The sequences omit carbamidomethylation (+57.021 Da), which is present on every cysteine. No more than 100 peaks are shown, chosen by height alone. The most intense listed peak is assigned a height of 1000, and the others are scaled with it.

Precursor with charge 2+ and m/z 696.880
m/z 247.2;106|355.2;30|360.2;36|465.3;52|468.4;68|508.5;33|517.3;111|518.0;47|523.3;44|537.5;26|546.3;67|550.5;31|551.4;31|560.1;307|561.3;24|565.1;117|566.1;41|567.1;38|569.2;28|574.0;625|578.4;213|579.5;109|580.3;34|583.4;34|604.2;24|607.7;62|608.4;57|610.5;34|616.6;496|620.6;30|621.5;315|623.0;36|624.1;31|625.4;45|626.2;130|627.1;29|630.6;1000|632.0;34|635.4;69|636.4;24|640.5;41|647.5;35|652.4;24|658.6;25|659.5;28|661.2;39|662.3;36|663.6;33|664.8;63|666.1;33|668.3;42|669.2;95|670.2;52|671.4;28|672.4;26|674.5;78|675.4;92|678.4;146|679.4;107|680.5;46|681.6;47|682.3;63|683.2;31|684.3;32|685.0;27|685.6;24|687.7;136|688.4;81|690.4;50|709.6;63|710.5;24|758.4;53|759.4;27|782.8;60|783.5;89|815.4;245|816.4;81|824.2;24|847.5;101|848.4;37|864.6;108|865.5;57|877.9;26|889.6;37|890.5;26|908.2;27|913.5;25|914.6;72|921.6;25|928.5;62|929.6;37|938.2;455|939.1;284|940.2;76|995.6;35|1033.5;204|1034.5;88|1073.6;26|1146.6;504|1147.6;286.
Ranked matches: {"LTHLLGPDWLLD": "99%"}
Mods: none
Calculated mass: 1391.7449 Da
Matched intensity: 48%
Measured neutral mass: 1391.745 Da
Cleavage: one end was not made by the enzyme
Residues the ladder does not order: L1-L4, P7-D8
Ions assigned:
ion	m/z
y2	247.2
y3	360.2
b4	465.3
b9^2	517.3
y4	546.3
b10^2	574.0
b5	578.4
b5 isotope	579.5
b11-18^2	621.5
b11^2	630.6
b6	635.4
b6 isotope	636.4
precursor-18^2	687.7
y6	758.4
y6 isotope	759.4
y7	815.4
y7 isotope	816.4
b8	847.5
b8 isotope	848.4
y8	928.5
y8 isotope	929.6
b9	1033.5
b9 isotope	1034.5
b10	1146.6
b10 isotope	1147.6

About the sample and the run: Experimental condition: run type: standard; material: synthetic tryptic peptide pool. The mass spectrometer used was Orbitrap Fusion ETD, with CID as the fragmentation method. Low-resolution MS/MS; allow 0.5 m/z on fragment masses. Source: synthetic peptides.